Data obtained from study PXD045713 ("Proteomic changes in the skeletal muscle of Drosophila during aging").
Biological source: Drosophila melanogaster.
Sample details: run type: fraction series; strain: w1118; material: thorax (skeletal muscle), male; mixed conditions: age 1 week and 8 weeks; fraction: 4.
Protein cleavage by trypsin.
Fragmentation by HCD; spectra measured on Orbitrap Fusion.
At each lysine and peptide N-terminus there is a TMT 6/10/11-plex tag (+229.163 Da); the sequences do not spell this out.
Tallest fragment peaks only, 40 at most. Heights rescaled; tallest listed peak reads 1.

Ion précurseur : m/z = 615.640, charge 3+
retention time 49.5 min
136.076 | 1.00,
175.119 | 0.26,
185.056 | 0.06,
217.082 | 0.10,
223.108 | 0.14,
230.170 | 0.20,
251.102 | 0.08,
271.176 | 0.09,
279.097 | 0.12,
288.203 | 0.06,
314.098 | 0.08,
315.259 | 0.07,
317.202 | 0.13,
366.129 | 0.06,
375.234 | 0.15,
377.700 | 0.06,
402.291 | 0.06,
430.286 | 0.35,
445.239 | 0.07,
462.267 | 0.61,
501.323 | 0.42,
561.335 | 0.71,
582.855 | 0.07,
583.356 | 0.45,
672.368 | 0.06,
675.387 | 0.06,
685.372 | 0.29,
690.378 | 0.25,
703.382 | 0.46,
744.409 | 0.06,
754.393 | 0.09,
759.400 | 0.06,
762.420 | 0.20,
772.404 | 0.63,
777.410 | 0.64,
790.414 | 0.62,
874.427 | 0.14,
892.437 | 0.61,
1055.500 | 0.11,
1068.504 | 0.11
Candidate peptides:
#1 SLADSSYDSEVSSIR - 0.99
Chemical formula: C74[13C]4H126N19[15N]O31
Theoretical neutral mass: 1843.9002 Da
Share of listed intensity explained: 90%
Bond coverage: 13 of 14
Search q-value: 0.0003
From protein: Unc-112-related protein (Fit1, Q9VZI3)
Precursor neutral mass: 1843.898 Da
Peaks accounted for: 136.076 is Y immonium; 175.119 is y1; 217.082 is internal SE; 223.108 is internal SY-28; 230.170 is cleaved tag; 251.102 is internal SY; 271.176 is y2-17; 279.097 is internal YD; 288.203 is y2; 317.202 is b1; 366.129 is internal SYD; 375.234 is y3; 402.291 is a2; 430.286 is b2; 445.239 is y4-17; 462.267 is y4; 501.323 is b3; 561.335 is y5; 672.368 is y6-18; 675.387 is a5; 685.372 is b5-18; 690.378 is y6; 703.382 is b5; 759.400 is y7-18; 762.420 is a6; 772.404 is b6-18; 777.410 is y7; 790.414 is b6; 874.427 is y8-18; 892.437 is y8; 1055.500 is y9; 1068.504 is b8